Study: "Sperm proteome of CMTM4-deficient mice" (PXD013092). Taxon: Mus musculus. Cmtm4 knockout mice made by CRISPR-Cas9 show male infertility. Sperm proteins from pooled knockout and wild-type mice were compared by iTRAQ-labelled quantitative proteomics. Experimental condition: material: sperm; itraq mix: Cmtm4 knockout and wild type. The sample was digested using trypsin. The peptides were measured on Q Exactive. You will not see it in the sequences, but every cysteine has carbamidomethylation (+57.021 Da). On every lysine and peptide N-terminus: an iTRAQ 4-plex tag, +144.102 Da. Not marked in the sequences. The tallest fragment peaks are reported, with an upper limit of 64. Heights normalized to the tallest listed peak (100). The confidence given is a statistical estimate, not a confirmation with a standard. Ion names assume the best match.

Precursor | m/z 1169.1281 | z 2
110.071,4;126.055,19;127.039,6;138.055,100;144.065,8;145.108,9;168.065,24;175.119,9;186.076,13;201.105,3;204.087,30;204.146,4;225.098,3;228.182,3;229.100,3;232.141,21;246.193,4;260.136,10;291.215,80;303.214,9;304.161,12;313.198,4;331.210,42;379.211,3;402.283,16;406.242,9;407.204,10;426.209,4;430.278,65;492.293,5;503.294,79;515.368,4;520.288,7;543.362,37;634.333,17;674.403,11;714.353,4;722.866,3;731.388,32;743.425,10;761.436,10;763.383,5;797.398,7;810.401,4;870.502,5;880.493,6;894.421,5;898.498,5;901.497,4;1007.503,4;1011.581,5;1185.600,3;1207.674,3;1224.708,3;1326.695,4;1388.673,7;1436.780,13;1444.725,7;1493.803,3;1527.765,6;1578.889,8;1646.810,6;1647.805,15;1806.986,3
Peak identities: y1 +K at 291.215; y2 +D at 406.242; y3 +P at 503.294; y4 +M at 634.333; y5 +P at 731.388; y7 +GI at 901.497; y11 at 1326.695; b1 +S at 232.141; b2 +V at 331.210; b3 +V at 430.278; b4 +L at 543.362; b5 +M at 674.403; b6 +S at 761.436; b7 +H at 898.498; b8 +L at 1011.581; b10 +GR at 1224.708; b12 +PD at 1436.780; b13 +G at 1493.803; b2-H2O at 313.198; b6-H2O at 743.425; b10-NH3 at 1207.674; a1 at 204.146; a2 at 303.214; a3 at 402.283; a4 at 515.368; a7 at 870.502; int. PM-CO at 201.105; int. SH at 225.098; int. PM at 229.100; int. GRPD at 426.209; imm(H) at 110.071; whole tag at 145.108
Peptide candidates: {"SVVLMSHLGRPDGIPMPDK": "fairly high"}
Precursor mass error: -7.3 ppm | Share of listed intensity explained: 59% | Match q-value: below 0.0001 | From protein: Phosphoglycerate kinase 2 (Pgk2, P09041) | Location: 57-75 | Organism: Mus musculus | Order not shown by the fragments: G9-R10, P11-D12